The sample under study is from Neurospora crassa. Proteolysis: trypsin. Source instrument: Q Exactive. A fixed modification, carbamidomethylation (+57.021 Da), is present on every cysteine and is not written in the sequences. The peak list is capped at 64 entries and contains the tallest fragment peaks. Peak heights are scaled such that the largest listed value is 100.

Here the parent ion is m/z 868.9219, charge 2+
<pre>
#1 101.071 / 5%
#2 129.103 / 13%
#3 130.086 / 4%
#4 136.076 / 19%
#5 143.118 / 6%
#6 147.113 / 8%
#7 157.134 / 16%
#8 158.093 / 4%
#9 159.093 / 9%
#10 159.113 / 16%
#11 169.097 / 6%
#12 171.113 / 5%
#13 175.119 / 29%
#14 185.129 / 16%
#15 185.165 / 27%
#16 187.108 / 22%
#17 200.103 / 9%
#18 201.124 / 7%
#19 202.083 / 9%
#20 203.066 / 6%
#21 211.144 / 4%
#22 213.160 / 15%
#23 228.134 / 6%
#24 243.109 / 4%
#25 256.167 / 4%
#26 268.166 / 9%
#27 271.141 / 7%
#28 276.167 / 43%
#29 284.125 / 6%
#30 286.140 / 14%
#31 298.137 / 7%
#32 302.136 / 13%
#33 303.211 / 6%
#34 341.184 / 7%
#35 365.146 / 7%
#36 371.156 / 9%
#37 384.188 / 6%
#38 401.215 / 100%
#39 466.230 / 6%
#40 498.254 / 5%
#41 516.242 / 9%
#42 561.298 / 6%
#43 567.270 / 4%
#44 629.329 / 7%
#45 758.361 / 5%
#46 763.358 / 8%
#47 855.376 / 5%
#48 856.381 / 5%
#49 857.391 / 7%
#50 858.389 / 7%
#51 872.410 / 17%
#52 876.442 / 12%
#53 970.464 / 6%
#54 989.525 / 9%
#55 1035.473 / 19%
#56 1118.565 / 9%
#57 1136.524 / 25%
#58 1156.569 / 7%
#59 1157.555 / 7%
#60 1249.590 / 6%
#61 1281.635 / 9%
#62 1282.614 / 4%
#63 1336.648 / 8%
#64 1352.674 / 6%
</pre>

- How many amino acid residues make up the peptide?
  15 amino acid residues.

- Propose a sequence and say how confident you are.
    VSVDSLTYNEIDPER (99%)

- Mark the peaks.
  {"136.076": "imm. Y", "158.093": "y1-NH3+", "159.113": "a2+", "169.097": "b2-H2O+", "175.119": "y1+", "187.108": "b2+", "201.124": "internal-SL", "203.066": "internal-DS", "268.166": "b3-H2O+", "284.125": "internal-SVD-H2O", "302.136": "internal-SVD", "384.188": "y3-NH3+", "401.215": "y3+", "516.242": "y4+", "629.329": "y5+", "758.361": "y6+", "855.376": "y7-NH3+", "856.381": "y7-NH3+ 13C", "872.410": "y7+", "1035.473": "y8+", "1136.524": "y9+", "1249.590": "y10+", "1336.648": "b12+"}

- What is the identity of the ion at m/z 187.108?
  mz=187.108; ion=b2+; description=the first 2 residues (VS), charge 1+

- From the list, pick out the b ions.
  b2 and b12.

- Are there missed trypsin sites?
  No.

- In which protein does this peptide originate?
  Translation initiation factor eIF2B subunit delta (NCU01468, Q7RXW3), residues 399 to 413.